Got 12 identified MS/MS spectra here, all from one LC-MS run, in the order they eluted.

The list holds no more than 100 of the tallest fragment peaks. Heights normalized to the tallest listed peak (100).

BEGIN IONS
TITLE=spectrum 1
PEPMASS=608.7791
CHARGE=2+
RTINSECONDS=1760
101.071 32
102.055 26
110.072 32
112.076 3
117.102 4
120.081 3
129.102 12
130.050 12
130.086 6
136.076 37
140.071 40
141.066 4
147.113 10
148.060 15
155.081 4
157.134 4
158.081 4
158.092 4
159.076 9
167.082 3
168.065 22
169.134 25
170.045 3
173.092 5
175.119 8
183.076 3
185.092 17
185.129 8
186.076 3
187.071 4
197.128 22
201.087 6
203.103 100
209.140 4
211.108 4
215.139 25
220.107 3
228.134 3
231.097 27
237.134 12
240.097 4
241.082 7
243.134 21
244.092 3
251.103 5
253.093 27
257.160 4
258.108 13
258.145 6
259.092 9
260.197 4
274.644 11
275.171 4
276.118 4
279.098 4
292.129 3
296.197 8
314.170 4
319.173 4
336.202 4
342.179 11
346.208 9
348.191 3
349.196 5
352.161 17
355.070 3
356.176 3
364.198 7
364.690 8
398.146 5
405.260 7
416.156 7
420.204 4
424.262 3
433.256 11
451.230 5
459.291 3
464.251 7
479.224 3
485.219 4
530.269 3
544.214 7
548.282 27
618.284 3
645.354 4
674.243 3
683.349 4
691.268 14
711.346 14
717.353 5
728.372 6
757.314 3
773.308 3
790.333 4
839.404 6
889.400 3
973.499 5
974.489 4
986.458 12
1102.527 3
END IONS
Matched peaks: 148.060 -> y1, 276.118 -> y2, 691.268 -> y5, 790.333 -> y6, 889.400 -> y7, 986.458 -> y8, 231.097 -> b2, 130.050 -> y1-H2O, 258.108 -> y2-H2O, 259.092 -> y2-NH3, 674.243 -> y5-NH3, 773.308 -> y6-NH3, 485.219 -> y8-NH3(2+), 203.103 -> a2, 296.197 -> internal PVV, 336.202 -> internal VVH, 352.161 -> internal VHD, 416.156 -> internal HDY, 433.256 -> internal PVVH, 451.230 -> internal VVHD, 544.214 -> internal HDYQ, 548.282 -> internal PVVHD, 711.346 -> internal PVVHDY, 101.071 -> imm. Q, 102.055 -> imm. E, 110.072 -> imm. H, 136.076 -> imm. Y
Putative peptide: TEPVVHDYQE
Estimated confidence: 0.99
Modified residues: none | Protein: Acetyl-coenzyme A carboxylase carboxyl transferase subunit beta (accD, Q54776)

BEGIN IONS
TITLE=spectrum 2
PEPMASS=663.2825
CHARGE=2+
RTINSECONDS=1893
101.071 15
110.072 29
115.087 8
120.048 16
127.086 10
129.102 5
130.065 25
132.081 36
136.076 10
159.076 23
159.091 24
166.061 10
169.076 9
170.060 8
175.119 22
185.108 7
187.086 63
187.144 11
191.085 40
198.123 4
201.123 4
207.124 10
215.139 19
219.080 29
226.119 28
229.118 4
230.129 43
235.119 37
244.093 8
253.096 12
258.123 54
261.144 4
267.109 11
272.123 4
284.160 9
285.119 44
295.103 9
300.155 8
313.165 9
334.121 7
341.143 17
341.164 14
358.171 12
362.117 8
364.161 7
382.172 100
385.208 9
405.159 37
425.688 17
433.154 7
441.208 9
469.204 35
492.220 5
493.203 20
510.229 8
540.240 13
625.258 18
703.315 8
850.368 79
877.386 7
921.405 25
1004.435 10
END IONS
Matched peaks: 285.119 -> y2, 382.172 -> y3, 510.229 -> y4, 625.258 -> y5, 850.368 -> y7, 425.688 -> y7(2+), 921.405 -> y8, 258.123 -> b2, 405.159 -> b3, 267.109 -> y2-H2O, 364.161 -> y3-H2O, 492.220 -> y4-H2O, 493.203 -> y4-NH3, 230.129 -> a2, 191.085 -> internal M[Oxidation]A-CO, 198.123 -> internal PQ-CO, 207.124 -> internal PH-CO, 219.080 -> internal M[Oxidation]A, 226.119 -> internal PQ, 235.119 -> internal PH, 244.093 -> internal QD, 334.121 -> internal WM[Oxidation], 341.143 -> internal PQD, 469.204 -> internal PQDQ, 703.315 -> internal PQDQPH, 101.071 -> imm. Q, 110.072 -> imm. H, 159.091 -> imm. W
Putative peptide: AWM[Oxidation]APQDQPHE
Estimated confidence: 0.99
Modified residues: oxidation on M3

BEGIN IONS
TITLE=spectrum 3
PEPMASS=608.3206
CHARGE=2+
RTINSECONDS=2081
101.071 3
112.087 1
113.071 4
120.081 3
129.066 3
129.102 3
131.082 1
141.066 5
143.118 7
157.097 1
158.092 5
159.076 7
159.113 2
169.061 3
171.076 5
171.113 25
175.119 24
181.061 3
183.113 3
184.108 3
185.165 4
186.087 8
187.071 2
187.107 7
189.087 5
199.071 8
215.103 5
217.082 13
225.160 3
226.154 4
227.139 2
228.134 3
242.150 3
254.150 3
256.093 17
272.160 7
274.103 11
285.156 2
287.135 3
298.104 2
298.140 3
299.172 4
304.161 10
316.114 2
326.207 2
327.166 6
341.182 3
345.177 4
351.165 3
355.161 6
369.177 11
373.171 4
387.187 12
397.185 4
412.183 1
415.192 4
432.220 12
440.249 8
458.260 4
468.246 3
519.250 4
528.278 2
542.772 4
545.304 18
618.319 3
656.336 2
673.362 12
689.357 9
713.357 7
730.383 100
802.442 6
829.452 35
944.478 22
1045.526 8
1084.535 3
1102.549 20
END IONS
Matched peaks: 175.119 -> y1, 304.161 -> y2, 432.220 -> y3, 545.304 -> y4, 673.362 -> y5, 730.383 -> y6, 829.452 -> y7, 944.478 -> y8, 1045.526 -> y9, 1102.549 -> y10, 171.113 -> b2, 272.160 -> b3, 387.187 -> b4, 158.092 -> y1-NH3, 287.135 -> y2-NH3, 415.192 -> y3-NH3, 528.278 -> y4-NH3, 656.336 -> y5-NH3, 713.357 -> y6-NH3, 1084.535 -> y10-H2O, 542.772 -> y10-H2O(2+), 254.150 -> b3-H2O, 369.177 -> b4-H2O, 468.246 -> b5-H2O, 143.118 -> a2, 129.102 -> internal VG-CO, 131.082 -> internal GT-CO, 141.066 -> internal GT-H2O, 157.097 -> internal VG, 159.076 -> internal GT, 186.087 -> internal GQ, 187.107 -> internal DV-CO, 189.087 -> internal TD-CO, 199.071 -> internal TD-H2O, 215.103 -> internal DV, 217.082 -> internal TD, 242.150 -> internal QL, 256.093 -> internal GTD-H2O, 274.103 -> internal GTD, 285.156 -> internal VGQ, 299.172 -> internal GQL, 373.171 -> internal GTDV, 101.071 -> imm. Q, 112.087 -> imm. R-NH3
Putative peptide: LGTDVGQLQER
Estimated confidence: 0.99
Modified residues: none | Protein: ATP synthase subunit beta (atpD, Q31KS4)

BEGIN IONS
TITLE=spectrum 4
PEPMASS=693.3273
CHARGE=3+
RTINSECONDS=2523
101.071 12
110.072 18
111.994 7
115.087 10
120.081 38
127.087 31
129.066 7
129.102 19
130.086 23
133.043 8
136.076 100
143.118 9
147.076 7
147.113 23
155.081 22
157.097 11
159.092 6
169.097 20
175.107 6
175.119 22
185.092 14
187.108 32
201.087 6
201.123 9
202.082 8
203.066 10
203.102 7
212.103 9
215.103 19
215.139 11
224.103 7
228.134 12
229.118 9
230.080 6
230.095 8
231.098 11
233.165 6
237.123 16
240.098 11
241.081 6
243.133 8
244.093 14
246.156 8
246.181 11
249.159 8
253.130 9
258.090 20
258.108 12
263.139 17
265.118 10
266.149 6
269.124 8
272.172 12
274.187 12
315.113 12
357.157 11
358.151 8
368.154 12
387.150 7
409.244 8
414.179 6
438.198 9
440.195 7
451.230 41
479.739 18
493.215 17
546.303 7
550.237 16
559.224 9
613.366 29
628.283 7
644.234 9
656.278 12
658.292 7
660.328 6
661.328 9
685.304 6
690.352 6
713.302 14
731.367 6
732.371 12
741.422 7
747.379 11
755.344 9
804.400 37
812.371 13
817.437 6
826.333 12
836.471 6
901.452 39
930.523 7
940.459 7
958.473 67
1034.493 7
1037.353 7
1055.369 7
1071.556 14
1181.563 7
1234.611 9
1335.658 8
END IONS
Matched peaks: 147.113 -> y1, 246.181 -> y2, 409.244 -> y3, 546.303 -> y4, 690.352 -> y6, 747.379 -> y7, 804.400 -> y8, 901.452 -> y9, 451.230 -> y9(2+), 958.473 -> y10, 479.739 -> y10(2+), 1071.556 -> y11, 1234.611 -> y12, 1335.658 -> y13, 215.103 -> b2, 387.150 -> b4, 644.234 -> b6, 129.102 -> y1-H2O, 130.086 -> y1-NH3, 940.459 -> y10-H2O, 826.333 -> b8-H2O, 187.108 -> a2, 202.082 -> internal GGS, 212.103 -> internal GPG, 269.124 -> internal GPGG, 315.113 -> internal GPC[Carbamidomethyl], 357.157 -> internal PC[Carbamidomethyl]V, 358.151 -> internal GHY, 414.179 -> internal GPC[Carbamidomethyl]V, 493.215 -> internal PGGSGH, 110.072 -> imm. H, 133.043 -> imm. C(cam), 136.076 -> imm. Y
Putative peptide: VDDGPC[Carbamidomethyl]VTYIGPGGSGHYVK
Estimated confidence: 0.99
Modified residues: carbamidomethylation on C6

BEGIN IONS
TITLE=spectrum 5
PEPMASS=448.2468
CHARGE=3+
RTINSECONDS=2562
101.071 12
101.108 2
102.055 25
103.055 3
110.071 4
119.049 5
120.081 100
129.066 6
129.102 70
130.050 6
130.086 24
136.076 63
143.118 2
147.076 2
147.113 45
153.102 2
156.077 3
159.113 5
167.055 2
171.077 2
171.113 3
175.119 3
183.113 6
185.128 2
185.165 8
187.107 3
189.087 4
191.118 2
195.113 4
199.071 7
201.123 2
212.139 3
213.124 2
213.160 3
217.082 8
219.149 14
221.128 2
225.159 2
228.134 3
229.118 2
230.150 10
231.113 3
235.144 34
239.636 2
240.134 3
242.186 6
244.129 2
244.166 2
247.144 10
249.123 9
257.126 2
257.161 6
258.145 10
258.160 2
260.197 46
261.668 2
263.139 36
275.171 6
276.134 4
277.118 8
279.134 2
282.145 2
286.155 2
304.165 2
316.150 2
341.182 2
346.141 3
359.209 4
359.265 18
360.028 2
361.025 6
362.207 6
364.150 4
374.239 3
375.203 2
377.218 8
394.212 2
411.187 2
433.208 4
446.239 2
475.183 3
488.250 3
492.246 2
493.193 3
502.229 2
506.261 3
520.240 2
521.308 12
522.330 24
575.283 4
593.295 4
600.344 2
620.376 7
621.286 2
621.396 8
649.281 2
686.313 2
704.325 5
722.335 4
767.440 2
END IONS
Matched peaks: 147.113 -> y1, 260.197 -> y2, 359.265 -> y3, 522.330 -> y4, 261.668 -> y4(2+), 621.396 -> y5, 230.150 -> b2, 377.218 -> b3, 506.261 -> b4, 593.295 -> b5, 722.335 -> b6, 129.102 -> y1-H2O, 130.086 -> y1-NH3, 242.186 -> y2-H2O, 212.139 -> b2-H2O, 213.124 -> b2-NH3, 359.209 -> b3-H2O, 488.250 -> b4-H2O, 575.283 -> b5-H2O, 704.325 -> b6-H2O, 185.165 -> internal VL-CO, 189.087 -> internal ES-CO, 199.071 -> internal ES-H2O, 201.123 -> internal EV-CO, 213.160 -> internal VL, 217.082 -> internal ES, 229.118 -> internal EV, 235.144 -> internal VY-CO, 249.123 -> internal FE-CO, 263.139 -> internal VY, 277.118 -> internal FE, 316.150 -> internal SEV, 346.141 -> internal FES-H2O, 362.207 -> internal VYV, 364.150 -> internal FES, 492.246 -> internal KFES, 493.193 -> internal FESE, 101.108 -> imm. K, 102.055 -> imm. E, 120.081 -> imm. F, 136.076 -> imm. Y
Putative peptide: TKFESEVYVLK
Estimated confidence: 0.99
Modified residues: none | Protein: Elongation factor Tu (tuf, P33171)

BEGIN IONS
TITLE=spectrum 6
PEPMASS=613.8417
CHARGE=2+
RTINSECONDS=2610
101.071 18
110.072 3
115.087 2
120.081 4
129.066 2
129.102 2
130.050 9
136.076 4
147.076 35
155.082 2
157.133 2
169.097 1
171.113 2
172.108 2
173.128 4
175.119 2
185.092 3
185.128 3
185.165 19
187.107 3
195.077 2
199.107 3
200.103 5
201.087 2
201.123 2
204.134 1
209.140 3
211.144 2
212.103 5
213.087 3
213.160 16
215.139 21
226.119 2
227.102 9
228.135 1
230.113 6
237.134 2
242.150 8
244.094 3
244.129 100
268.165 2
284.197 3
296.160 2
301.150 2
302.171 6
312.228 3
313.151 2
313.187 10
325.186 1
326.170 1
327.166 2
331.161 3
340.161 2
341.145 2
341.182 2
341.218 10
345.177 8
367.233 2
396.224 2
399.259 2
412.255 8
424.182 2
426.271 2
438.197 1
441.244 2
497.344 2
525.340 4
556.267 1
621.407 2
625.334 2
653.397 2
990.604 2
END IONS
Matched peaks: 147.076 -> y1, 244.129 -> y2, 345.177 -> y3, 213.160 -> b2, 341.218 -> b3, 412.255 -> b4, 525.340 -> b5, 653.397 -> b6, 129.066 -> y1-H2O, 130.050 -> y1-NH3, 226.119 -> y2-H2O, 227.102 -> y2-NH3, 327.166 -> y3-H2O, 556.267 -> y5-H2O, 185.165 -> a2, 497.344 -> a5, 157.133 -> internal AL-CO, 171.113 -> internal TP-CO, 172.108 -> internal QA-CO, 185.128 -> internal AL, 199.107 -> internal TP, 200.103 -> internal QA, 212.103 -> internal QT-H2O, 230.113 -> internal QT, 242.150 -> internal LQ, 313.151 -> internal TQT-H2O, 313.187 -> internal LQA, 331.161 -> internal TQT, 426.271 -> internal LQAL, 441.244 -> internal QALQ, 101.071 -> imm. Q
Putative peptide: VLQALQTQTPQ
Estimated confidence: 0.99
Modified residues: none | Protein: Phosphoglucomutase (Synpcc7942_1268, Q31NS1)

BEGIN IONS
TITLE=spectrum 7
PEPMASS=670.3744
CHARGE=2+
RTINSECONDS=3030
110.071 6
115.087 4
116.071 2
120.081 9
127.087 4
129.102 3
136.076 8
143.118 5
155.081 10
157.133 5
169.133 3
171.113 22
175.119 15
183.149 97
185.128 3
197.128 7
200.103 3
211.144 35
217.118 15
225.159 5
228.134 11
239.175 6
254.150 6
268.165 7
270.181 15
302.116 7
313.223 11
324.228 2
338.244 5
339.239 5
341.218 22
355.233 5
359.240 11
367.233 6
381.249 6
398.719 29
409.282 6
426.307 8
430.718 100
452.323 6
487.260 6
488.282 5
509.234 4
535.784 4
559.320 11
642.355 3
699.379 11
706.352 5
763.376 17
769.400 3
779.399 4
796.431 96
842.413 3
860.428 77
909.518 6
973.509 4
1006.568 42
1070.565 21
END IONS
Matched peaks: 175.119 -> y1, 359.240 -> y3, 488.282 -> y4, 559.320 -> y5, 706.352 -> y6, 763.376 -> y7, 860.428 -> y8, 430.718 -> y8(2+), 973.509 -> y9, 487.260 -> y9(2+), 1070.565 -> y10, 535.784 -> y10(2+), 171.113 -> b2, 270.181 -> b3, 367.233 -> b4, 642.355 -> y6-CH4SO, 699.379 -> y7-CH4SO, 796.431 -> y8-CH4SO, 842.413 -> y8-H2O, 398.719 -> y8-CH4SO(2+), 909.518 -> y9-CH4SO, 1006.568 -> y10-CH4SO, 143.118 -> a2, 339.239 -> a4, 254.150 -> internal GVP, 268.165 -> internal LPG, 302.116 -> internal PGM[Oxidation]
Putative peptide: LGVPLPGM[Oxidation]AEAIR
Estimated confidence: 0.99
Modified residues: oxidation on M8 | Protein: Allophycocyanin alpha-B chain (syc1273_d, P11390)

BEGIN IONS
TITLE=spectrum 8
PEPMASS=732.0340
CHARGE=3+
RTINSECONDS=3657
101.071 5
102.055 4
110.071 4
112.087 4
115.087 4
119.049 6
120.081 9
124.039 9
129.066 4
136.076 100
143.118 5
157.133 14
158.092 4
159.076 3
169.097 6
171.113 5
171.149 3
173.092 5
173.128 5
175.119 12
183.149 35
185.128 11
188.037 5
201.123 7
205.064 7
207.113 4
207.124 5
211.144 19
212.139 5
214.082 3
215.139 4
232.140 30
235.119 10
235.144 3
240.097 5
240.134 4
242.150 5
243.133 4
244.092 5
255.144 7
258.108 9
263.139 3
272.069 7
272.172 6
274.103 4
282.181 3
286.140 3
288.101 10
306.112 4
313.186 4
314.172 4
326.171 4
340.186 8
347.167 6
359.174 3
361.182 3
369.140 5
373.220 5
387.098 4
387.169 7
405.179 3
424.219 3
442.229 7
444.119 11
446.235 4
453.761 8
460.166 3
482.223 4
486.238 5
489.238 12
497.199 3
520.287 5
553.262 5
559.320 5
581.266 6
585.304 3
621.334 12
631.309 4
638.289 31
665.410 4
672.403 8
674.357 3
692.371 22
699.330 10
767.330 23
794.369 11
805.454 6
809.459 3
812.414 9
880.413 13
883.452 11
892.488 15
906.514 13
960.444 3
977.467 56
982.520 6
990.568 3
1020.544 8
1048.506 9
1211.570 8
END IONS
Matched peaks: 175.119 -> y1, 232.140 -> y2, 361.182 -> y3, 581.266 -> y5, 638.289 -> y6, 767.330 -> y7, 880.413 -> y8, 977.467 -> y9, 489.238 -> y9(2+), 1048.506 -> y10, 1211.570 -> y11, 185.128 -> b2, 314.172 -> b3, 442.229 -> b4, 699.330 -> b7, 812.414 -> b8, 883.452 -> b9, 982.520 -> b10, 158.092 -> y1-NH3, 960.444 -> y9-NH3, 424.219 -> b4-H2O, 553.262 -> b5-H2O, 157.133 -> a2, 129.066 -> internal GA, 143.118 -> internal AV-CO, 169.097 -> internal AP, 171.113 -> internal AV, 183.149 -> internal PL-CO, 211.144 -> internal PL, 215.139 -> internal LE-CO, 235.144 -> internal VY-CO, 240.097 -> internal EQ-H2O, 242.150 -> internal GAL, 243.133 -> internal LE, 244.092 -> internal EGG, 258.108 -> internal EQ, 263.139 -> internal VY, 282.181 -> internal APL, 313.186 -> internal GALA, 340.186 -> internal PLE, 101.071 -> imm. Q, 102.055 -> imm. E, 112.087 -> imm. R-NH3, 136.076 -> imm. Y
Putative peptide: ALEQEGALAVYAPLEGGYEGR selected as M+1
Estimated confidence: 0.99
Modified residues: none | Protein: NAD(P)H-quinone oxidoreductase subunit N (ndhN, Q31L05)

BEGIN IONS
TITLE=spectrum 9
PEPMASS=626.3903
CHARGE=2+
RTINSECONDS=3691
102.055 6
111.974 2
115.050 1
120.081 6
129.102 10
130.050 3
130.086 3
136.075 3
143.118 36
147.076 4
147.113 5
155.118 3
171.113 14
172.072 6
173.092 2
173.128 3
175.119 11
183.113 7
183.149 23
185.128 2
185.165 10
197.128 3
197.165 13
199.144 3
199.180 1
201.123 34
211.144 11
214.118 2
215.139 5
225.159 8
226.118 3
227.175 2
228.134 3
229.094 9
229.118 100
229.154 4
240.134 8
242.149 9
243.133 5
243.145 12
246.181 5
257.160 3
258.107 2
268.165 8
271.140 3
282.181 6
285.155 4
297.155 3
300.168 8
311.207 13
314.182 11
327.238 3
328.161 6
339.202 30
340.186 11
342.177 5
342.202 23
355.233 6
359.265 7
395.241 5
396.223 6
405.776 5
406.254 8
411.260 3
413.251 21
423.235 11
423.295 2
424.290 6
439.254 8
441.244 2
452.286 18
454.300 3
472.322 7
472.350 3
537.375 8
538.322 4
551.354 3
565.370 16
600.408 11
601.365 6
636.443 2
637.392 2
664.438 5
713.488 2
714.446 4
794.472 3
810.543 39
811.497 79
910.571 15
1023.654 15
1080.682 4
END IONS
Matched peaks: 175.119 -> y1, 472.322 -> y4, 601.365 -> y5, 714.446 -> y6, 811.497 -> y7, 406.254 -> y7(2+), 910.571 -> y8, 1023.654 -> y9, 229.118 -> b2, 342.202 -> b3, 538.322 -> b5, 257.160 -> y2-NH3, 794.472 -> y7-NH3, 201.123 -> a2, 340.186 -> internal PLE, 423.295 -> internal IVPL, 439.254 -> internal EIVP, 637.392 -> internal PLEVVV, 102.055 -> imm. E
Putative peptide: VEIVPLEVVVR
Estimated confidence: 0.99
Modified residues: none

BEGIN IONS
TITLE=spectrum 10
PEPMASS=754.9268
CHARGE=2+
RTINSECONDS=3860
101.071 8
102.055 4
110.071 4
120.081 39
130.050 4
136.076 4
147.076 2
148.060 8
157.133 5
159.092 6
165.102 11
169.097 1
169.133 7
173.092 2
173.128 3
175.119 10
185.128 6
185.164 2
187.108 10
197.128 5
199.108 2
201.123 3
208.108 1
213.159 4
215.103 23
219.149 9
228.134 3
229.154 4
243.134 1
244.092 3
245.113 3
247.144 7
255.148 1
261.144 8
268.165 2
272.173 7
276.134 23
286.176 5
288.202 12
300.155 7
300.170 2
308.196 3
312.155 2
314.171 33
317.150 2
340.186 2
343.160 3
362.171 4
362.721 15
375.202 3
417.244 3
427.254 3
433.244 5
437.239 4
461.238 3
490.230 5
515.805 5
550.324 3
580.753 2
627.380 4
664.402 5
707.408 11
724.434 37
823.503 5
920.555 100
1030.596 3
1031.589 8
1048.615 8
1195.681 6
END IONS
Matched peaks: 175.119 -> y1, 288.202 -> y2, 417.244 -> y3, 627.380 -> y5, 724.434 -> y6, 362.721 -> y6(2+), 823.503 -> y7, 920.555 -> y8, 1048.615 -> y9, 1195.681 -> y10, 215.103 -> b2, 314.171 -> b3, 461.238 -> b4, 707.408 -> y6-NH3, 1030.596 -> y9-H2O, 1031.589 -> y9-NH3, 515.805 -> y9-H2O(2+), 187.108 -> a2, 286.176 -> a3, 433.244 -> a4, 169.133 -> internal PV-CO, 197.128 -> internal PV, 219.149 -> internal VF-CO, 243.134 -> internal LE, 247.144 -> internal VF, 276.134 -> internal FQ, 308.196 -> internal PPL, 340.186 -> internal PLE, 362.171 -> internal DVF, 375.202 -> internal VFQ, 437.239 -> internal PPLE, 490.230 -> internal DVFQ, 550.324 -> internal PPLEL, 101.071 -> imm. Q, 102.055 -> imm. E, 120.081 -> imm. F
Putative peptide: VDVFQPVPPLELR
Estimated confidence: 0.99
Modified residues: none

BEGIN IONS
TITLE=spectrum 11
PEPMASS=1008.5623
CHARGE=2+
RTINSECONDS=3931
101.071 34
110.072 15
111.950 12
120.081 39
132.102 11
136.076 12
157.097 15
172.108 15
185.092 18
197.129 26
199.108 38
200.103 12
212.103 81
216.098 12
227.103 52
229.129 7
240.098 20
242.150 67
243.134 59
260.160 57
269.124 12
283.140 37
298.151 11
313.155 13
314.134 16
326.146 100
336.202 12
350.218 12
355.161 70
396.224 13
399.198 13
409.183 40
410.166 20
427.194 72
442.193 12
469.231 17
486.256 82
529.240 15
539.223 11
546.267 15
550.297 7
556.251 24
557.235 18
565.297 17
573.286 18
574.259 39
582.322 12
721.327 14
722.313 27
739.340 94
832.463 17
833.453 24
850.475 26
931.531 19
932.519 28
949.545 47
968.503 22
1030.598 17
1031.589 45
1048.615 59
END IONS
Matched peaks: 132.102 -> y1, 260.160 -> y2, 486.256 -> y4, 573.286 -> y5, 968.503 -> y9, 200.103 -> b2, 850.475 -> b8, 949.545 -> b9, 1048.615 -> b10, 242.150 -> y2-H2O, 243.134 -> y2-NH3, 469.231 -> y4-NH3, 269.124 -> b3-H2O, 582.322 -> b6-H2O, 832.463 -> b8-H2O, 833.453 -> b8-NH3, 931.531 -> b9-H2O, 932.519 -> b9-NH3, 1030.598 -> b10-H2O, 1031.589 -> b10-NH3, 101.071 -> a1, 172.108 -> a2, 283.140 -> internal PGQ, 314.134 -> internal SPE, 336.202 -> internal HVV, 350.218 -> internal LHV, 355.161 -> internal PEQ, 396.224 -> internal PGQI, 442.193 -> internal SPEQ, 110.072 -> imm. H
Putative peptide: QASISILHVVPGQISPEQL
Estimated confidence: 0.90
Modified residues: none

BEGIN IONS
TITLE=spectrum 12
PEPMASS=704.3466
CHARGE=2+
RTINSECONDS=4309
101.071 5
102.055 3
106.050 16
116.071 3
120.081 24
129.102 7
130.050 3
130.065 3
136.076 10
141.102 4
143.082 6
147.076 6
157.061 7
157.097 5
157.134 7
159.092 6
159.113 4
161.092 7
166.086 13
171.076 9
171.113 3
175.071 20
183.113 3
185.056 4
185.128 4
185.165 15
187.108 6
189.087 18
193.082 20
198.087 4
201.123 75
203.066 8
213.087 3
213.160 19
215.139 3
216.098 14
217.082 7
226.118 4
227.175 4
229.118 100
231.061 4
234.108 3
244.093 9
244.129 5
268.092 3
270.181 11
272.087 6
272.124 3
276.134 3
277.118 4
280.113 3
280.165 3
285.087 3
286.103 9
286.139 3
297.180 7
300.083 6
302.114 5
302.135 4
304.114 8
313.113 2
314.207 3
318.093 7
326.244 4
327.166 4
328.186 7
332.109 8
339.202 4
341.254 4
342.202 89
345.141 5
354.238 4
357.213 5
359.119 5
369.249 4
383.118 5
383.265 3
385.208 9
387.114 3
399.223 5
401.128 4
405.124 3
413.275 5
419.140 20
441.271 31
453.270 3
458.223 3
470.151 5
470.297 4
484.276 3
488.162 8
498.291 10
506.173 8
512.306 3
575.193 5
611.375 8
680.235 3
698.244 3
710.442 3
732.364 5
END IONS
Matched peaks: 106.050 -> y1, 193.082 -> y2, 280.113 -> y3, 698.244 -> y7, 229.118 -> b2, 342.202 -> b3, 441.271 -> b4, 611.375 -> b6, 710.442 -> b7, 175.071 -> y2-H2O, 680.235 -> y7-H2O, 201.123 -> a2, 314.207 -> a3, 413.275 -> a4, 129.102 -> internal GV-CO, 157.097 -> internal GV, 159.113 -> internal VS-CO, 161.092 -> internal ST-CO, 171.076 -> internal ST-H2O, 171.113 -> internal LG, 185.056 -> internal DS-H2O, 185.165 -> internal IV-CO, 187.108 -> internal VS, 189.087 -> internal ST, 203.066 -> internal DS, 213.160 -> internal IV, 217.082 -> internal TD, 226.118 -> internal GVS-H2O, 227.175 -> internal II, 231.061 -> internal DD, 244.129 -> internal GVS, 270.181 -> internal VLG, 286.103 -> internal STD-H2O, 300.083 -> internal DDS-H2O, 304.114 -> internal STD, 318.093 -> internal DDS, 326.244 -> internal IIV, 332.109 -> internal TDD, 357.213 -> internal LGVS, 369.249 -> internal VLGV, 383.265 -> internal IVLG, 405.124 -> internal DDSS, 419.140 -> internal STDD
Putative peptide: DIIVLGVSTDDSSS
Estimated confidence: 0.99
Modified residues: none | Protein: thioredoxin-dependent peroxiredoxin (Synpcc7942_2180, Q31L59)

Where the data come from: Organism of origin: Synechococcus elongatus PCC 7942 = FACHB-805. Recorded for this sample: strain: PCC 7942; material: isolated thylakoid membranes; genotype: wild type; medium: BG11; treatment: growth light (40 µmol photons m-2 s-1); time: 14 days. Digestion of the proteins employed trypsin. Instrument | Q Exactive.